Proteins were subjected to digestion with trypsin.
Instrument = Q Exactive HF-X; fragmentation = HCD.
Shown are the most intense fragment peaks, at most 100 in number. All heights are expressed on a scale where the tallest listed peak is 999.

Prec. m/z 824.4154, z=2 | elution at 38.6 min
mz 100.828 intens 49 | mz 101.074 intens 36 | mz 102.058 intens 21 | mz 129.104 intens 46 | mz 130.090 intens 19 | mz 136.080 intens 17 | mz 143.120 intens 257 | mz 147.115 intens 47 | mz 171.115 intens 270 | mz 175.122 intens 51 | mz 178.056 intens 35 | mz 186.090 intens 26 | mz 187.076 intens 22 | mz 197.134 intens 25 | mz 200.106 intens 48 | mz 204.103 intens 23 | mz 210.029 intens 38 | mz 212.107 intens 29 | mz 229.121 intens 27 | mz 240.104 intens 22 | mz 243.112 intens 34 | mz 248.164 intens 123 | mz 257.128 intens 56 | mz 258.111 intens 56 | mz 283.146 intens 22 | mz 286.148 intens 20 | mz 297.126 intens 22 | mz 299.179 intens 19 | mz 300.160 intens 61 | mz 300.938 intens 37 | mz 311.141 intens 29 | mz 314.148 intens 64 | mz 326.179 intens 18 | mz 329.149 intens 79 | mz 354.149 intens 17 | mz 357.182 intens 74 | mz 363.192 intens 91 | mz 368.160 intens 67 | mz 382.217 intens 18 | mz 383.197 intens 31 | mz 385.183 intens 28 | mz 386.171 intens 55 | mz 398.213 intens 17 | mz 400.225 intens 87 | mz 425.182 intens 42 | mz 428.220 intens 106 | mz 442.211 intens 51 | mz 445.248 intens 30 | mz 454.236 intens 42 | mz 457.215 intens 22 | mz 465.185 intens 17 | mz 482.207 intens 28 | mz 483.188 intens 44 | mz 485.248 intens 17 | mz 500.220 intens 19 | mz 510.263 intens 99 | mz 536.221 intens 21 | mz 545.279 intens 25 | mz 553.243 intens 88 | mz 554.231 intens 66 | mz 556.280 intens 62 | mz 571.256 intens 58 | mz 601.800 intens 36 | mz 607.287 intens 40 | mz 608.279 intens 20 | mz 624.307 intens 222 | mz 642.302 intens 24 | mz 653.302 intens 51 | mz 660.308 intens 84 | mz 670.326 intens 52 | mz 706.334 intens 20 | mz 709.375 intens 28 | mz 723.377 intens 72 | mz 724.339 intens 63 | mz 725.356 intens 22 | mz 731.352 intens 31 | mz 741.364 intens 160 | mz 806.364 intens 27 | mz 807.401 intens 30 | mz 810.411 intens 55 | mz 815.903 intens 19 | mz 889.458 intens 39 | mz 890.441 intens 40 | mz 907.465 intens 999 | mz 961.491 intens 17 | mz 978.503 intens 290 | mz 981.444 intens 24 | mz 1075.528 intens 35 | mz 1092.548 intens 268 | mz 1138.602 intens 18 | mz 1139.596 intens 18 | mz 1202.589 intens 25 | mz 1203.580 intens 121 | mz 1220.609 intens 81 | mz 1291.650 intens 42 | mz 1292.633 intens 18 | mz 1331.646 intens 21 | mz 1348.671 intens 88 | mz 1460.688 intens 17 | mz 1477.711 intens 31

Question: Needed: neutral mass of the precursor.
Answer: With 1.00728 as the proton mass, (m/z − 1.00728) × 2 = 1646.816 Da.

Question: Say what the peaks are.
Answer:
y1 +K: 147.115
y2 +T: 248.164
y3 +D: 363.192
y4 +F: 510.263
y5 +N: 624.307
y6 +V: 723.377
y7 +S: 810.411
y8 +P: 907.465
y8^2: 454.236
y9 +A: 978.503
y10 +N: 1092.548
y11 +Q: 1220.609
y12 +A: 1291.650
y13 +G: 1348.671
y14 +E: 1477.711
b2 +AV: 171.115
b3 +E: 300.160
b4 +G: 357.182
b5 +A: 428.220
b6 +Q: 556.280
b7 +N: 670.326
b8 +A: 741.364
y1-18: 129.104
y1-17: 130.090
y5-17: 607.287
y8-18: 889.458
y8-17: 890.441
y10-17: 1075.528
y11-18: 1202.589
y11-17: 1203.580
y11-18^2: 601.800
y13-17: 1331.646
y14-17: 1460.688
b7-17: 653.302
b8-17: 724.339
a2: 143.120
a5: 400.225
p-17^2: 815.903
int(NA): 186.090
int(AQ): 200.106
int(VE): 229.121
int(QN): 243.112
int(GAQ): 257.128
int(EGA): 258.111
int(NAP): 283.146
int(AQN): 314.148
int(EGAQ): 386.171
int(PSVNF): 545.279
int(PSVNFD): 660.308

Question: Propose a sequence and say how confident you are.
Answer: AVEGAQNAPSVNFDTK
Match confidence: confident, 99%

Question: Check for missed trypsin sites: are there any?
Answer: Count: 0.

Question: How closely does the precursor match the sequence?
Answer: Using the theoretical m/z of 824.4023, one obtains an error of +15.9 ppm.

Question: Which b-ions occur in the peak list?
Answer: b2, b3, b4, b5, b6, b7 and b8.